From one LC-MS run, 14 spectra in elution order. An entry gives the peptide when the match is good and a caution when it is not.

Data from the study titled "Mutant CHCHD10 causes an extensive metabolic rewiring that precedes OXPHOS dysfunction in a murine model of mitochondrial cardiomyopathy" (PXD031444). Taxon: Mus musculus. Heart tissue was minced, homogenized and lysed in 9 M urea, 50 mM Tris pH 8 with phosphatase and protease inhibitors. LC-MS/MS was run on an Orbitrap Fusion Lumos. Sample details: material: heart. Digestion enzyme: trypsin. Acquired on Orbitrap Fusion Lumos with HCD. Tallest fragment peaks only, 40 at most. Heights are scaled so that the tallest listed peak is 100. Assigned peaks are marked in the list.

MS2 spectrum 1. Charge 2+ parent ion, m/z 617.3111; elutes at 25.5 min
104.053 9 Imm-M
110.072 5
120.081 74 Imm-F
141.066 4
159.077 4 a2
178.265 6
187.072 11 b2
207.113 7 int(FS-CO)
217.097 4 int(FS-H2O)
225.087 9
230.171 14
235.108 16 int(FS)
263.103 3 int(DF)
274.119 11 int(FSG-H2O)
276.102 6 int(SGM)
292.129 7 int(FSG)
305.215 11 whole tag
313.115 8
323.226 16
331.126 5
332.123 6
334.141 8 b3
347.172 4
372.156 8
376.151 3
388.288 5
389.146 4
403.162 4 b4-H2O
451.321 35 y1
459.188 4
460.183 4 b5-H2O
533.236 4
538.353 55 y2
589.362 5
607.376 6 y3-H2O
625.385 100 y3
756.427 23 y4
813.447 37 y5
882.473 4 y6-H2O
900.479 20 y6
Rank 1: ADFSGMSSK[TMTpro]
Confidence: 99%
Next best: none close
Order taken from the database: A1-D2

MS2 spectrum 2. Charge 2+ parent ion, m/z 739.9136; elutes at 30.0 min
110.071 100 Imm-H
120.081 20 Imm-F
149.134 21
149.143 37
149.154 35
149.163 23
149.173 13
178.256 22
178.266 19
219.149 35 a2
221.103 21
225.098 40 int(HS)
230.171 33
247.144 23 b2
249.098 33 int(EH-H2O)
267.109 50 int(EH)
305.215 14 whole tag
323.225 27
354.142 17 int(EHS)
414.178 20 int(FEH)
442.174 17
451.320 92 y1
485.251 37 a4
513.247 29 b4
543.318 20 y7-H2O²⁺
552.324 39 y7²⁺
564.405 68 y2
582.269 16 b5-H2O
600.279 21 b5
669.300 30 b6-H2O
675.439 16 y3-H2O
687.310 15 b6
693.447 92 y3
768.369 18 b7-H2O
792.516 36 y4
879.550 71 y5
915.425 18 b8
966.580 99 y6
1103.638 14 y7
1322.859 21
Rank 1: VFEHSSVELK[TMTpro]
Confidence: 99%
Next best: none close
Order taken from the database: V1-F2

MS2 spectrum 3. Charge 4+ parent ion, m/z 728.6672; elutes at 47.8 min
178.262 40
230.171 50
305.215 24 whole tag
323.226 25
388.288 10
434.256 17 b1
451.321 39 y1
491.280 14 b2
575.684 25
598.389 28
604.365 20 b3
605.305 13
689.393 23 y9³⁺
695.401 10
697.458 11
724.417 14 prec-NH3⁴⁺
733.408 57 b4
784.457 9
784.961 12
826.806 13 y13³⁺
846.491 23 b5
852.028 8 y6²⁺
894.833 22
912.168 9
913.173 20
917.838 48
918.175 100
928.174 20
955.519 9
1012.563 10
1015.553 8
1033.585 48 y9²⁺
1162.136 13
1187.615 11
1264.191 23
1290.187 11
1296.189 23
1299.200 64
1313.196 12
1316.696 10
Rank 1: [TMTpro]-EGLELPEDEEEK[TMTpro]K[TMTpro]K[TMTpro], carrying a sodium ion in place of a proton (+21.982 Da) at an undetermined site
Confidence: 90%
Next best: none close

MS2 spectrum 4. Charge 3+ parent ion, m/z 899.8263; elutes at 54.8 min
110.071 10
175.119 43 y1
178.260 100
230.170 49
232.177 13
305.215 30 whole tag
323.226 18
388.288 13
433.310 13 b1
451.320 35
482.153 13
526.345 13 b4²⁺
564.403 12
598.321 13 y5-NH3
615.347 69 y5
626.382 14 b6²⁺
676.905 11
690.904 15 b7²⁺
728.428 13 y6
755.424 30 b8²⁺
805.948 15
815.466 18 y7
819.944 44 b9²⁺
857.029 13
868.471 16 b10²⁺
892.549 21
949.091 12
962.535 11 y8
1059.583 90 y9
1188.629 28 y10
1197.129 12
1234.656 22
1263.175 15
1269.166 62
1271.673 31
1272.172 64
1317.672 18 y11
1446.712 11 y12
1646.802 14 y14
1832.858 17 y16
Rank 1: [TMTpro]-KK[TMTpro]GEAEEEEPFSLPLTER
Confidence: 95%
Next best: K[TMTpro]K[TMTpro]GEAEEEEPFSLPLTER, probability 5%
Localization is not certain.
Order taken from the database: G3-E4, A5-E6, P14-E17

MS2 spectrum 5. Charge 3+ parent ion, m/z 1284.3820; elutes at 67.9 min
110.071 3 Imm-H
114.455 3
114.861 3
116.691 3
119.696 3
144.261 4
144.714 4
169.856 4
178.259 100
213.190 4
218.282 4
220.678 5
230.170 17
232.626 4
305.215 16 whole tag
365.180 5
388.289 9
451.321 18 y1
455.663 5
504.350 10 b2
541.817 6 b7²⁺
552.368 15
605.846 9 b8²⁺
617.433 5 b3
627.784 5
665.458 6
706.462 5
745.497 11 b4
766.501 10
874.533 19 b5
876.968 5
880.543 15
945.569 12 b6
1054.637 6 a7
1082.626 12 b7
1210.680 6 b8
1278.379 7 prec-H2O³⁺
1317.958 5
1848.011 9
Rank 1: K[TMTpro]ALQEAHQQTLDDLQAEEDK[TMTpro]VNSLSK[TMTpro]
Confidence: 75%
Next best: [TMTpro]-KALQEAHQQTLDDLQAEEDK[TMTpro]VNSLSK[TMTpro], probability 10%
Localization is not certain.

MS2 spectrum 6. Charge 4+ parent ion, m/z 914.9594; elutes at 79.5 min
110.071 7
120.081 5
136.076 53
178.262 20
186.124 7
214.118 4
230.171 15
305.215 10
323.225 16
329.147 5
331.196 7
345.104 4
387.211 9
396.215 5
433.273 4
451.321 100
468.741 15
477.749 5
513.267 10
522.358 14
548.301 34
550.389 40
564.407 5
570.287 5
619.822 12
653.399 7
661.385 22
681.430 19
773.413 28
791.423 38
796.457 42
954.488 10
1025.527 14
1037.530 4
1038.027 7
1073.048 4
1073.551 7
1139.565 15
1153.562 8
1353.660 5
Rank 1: no reliable match

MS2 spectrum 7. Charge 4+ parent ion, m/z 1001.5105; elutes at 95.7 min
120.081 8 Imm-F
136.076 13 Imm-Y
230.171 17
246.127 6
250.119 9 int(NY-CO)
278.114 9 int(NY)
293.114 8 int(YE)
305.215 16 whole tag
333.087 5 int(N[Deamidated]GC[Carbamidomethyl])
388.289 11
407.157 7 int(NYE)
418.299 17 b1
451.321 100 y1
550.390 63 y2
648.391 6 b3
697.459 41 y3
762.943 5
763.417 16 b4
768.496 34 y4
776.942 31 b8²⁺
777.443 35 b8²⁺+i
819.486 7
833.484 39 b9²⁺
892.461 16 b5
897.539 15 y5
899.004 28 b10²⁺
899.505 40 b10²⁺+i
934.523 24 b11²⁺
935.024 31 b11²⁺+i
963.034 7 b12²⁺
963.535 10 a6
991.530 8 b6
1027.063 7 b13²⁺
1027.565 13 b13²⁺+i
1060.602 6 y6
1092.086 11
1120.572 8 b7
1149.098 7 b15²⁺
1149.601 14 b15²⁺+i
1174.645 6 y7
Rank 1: [TMTpro]-LTEDEVEK[TMTpro]LMAGQEDSN[Deamidated]GC[Carbamidomethyl]INYEAFVK[TMTpro]
Confidence: 90%
Next best: [TMTpro]-LTEDEVEK[TMTpro]LMAGQEDSNGC[Carbamidomethyl]INYEAFVK[TMTpro] as its M+1 isotope, probability 5%
Order taken from the database: T2-E3, E14-D15, S16-I20

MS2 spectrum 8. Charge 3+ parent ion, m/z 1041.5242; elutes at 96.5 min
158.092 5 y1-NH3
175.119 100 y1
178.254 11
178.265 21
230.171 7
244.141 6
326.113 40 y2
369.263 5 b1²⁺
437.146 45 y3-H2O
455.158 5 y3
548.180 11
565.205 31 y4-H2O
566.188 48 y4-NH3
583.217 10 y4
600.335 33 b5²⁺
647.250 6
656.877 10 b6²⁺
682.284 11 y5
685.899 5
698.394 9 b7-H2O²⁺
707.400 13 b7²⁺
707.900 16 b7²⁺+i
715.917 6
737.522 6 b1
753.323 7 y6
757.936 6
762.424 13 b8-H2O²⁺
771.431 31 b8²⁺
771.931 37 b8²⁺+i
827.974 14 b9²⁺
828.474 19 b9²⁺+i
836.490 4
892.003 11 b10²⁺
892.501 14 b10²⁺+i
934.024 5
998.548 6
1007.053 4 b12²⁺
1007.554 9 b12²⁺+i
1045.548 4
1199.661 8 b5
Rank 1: [TMTpro]-K[TMTpro]MESDLTQLQTEVEEAVQEC[Trioxidation]R
Confidence: 90%
Next best: none close
Order taken from the database: M2-D5, T11-E12, V13-E15

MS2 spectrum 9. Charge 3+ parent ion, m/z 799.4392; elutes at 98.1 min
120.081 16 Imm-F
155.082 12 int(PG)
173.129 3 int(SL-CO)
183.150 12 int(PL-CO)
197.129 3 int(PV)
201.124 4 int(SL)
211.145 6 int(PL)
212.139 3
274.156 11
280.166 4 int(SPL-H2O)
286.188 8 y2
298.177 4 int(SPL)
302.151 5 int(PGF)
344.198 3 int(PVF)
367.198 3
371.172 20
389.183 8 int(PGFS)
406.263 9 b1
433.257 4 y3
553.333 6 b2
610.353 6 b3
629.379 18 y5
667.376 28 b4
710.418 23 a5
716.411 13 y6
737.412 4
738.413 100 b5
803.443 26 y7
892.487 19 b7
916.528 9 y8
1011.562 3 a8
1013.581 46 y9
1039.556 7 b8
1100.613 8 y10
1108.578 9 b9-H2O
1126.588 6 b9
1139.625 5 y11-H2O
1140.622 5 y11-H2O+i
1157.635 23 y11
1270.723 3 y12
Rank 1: [TMTpro]-TFGGAPGFSLGSPLSSPVFPR[Methyl]
Confidence: 90%
Next best: none close
Order taken from the database: P6-G7, P17-V18, P20-R21

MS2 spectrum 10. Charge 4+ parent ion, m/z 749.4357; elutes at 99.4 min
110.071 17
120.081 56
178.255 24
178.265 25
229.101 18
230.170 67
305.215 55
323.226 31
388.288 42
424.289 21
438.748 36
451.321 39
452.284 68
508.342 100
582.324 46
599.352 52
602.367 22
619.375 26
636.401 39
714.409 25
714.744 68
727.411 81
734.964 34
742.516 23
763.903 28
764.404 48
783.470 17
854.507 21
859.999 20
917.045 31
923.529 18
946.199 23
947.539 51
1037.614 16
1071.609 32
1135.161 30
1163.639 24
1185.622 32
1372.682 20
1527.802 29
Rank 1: no peptide assigned

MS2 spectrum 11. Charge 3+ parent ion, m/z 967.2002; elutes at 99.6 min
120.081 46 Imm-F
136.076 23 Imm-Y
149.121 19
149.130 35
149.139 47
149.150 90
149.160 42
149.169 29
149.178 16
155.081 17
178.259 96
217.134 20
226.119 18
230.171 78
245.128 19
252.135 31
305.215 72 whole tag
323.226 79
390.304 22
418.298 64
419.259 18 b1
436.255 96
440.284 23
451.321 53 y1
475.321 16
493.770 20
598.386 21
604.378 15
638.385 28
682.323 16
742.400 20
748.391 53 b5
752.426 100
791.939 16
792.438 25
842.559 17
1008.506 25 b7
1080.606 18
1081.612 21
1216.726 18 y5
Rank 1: [TMTpro]-NGGQSPYFIGMLISMDK[TMTpro]K[TMTpro] as its M+1 isotope
Confidence: 65%
Next best: none of these, probability 35%

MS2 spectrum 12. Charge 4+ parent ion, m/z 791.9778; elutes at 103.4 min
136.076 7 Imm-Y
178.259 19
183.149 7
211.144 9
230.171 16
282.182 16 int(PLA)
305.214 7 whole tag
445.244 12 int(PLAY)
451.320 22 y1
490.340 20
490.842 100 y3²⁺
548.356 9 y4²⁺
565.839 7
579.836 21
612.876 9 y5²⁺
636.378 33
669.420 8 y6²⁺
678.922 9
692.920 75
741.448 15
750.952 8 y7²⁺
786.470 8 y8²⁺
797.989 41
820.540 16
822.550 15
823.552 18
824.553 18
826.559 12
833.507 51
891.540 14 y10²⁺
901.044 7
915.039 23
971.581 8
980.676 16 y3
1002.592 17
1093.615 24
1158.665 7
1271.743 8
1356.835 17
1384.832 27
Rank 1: [TMTpro]-M[Oxidation]LRPLN[Ammonia-loss]ELLPLAYIEDPK[TMTpro]K[TMTpro]
Confidence: 30%
Next best: none of these, probability 70%

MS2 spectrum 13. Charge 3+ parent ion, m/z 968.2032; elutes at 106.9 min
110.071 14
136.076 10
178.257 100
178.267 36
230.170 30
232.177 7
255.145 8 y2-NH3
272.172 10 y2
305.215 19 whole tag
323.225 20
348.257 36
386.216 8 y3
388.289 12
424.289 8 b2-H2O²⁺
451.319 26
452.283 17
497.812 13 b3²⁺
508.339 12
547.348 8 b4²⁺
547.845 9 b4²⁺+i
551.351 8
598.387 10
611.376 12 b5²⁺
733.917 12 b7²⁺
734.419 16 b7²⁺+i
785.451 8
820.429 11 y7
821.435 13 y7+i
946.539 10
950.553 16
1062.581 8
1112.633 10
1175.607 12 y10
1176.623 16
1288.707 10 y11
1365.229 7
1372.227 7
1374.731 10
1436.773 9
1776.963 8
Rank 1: [TMTpro]-QK[TMTpro]EVQMNFLNQLTSVFNPR as its M+1 isotope
Confidence: 98%
Next best: none close
Order taken from the database: Q1-E3, M6-N7, N10-L12, T13-F16, P18-R19

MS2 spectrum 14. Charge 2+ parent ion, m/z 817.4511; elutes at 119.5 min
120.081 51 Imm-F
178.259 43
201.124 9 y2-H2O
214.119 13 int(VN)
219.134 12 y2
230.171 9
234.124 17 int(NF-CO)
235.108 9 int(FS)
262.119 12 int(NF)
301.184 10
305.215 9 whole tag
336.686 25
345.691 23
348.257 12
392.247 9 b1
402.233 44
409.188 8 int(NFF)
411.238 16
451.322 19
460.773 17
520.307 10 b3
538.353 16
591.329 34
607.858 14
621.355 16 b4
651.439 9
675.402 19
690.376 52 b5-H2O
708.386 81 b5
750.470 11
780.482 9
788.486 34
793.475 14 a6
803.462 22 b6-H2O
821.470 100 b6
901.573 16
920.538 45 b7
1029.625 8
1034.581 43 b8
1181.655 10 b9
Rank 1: [TMTpro]-SAGTSLVNFFSSL
Confidence: 90%
Next best: none close
Termini: one end was not made by the enzyme
Order taken from the database: A2-G3, F10-S11, S12-L13